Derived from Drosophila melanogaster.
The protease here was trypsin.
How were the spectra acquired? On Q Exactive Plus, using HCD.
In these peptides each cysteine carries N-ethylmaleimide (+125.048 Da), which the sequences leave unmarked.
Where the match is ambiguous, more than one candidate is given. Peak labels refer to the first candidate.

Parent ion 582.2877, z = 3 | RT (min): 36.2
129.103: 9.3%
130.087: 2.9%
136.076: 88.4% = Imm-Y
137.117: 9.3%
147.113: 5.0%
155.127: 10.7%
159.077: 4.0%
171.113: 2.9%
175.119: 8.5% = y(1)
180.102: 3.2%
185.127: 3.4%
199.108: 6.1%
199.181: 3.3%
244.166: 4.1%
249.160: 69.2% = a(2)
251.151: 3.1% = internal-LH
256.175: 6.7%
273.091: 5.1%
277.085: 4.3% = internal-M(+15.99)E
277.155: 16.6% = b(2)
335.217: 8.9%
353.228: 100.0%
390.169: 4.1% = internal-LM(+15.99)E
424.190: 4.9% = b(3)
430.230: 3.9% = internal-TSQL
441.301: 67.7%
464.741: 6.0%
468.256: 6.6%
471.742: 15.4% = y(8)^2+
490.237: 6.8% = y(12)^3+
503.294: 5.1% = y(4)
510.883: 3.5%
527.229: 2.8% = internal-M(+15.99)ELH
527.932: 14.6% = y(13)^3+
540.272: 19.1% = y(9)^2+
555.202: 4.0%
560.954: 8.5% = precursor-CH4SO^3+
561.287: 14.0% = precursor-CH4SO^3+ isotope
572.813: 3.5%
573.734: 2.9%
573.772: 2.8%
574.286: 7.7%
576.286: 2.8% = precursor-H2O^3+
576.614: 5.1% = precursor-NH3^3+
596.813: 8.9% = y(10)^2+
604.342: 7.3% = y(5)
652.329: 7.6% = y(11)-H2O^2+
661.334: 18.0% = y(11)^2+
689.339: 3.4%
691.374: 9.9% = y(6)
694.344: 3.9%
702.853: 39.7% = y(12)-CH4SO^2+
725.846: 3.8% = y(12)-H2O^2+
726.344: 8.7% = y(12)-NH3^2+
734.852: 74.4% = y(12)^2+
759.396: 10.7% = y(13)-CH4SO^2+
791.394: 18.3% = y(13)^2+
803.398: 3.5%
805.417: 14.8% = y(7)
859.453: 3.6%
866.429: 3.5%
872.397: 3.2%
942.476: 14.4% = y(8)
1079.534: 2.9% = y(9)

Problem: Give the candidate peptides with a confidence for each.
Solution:
#1 YLM(+15.99)ELHHNSTSQLR: 99%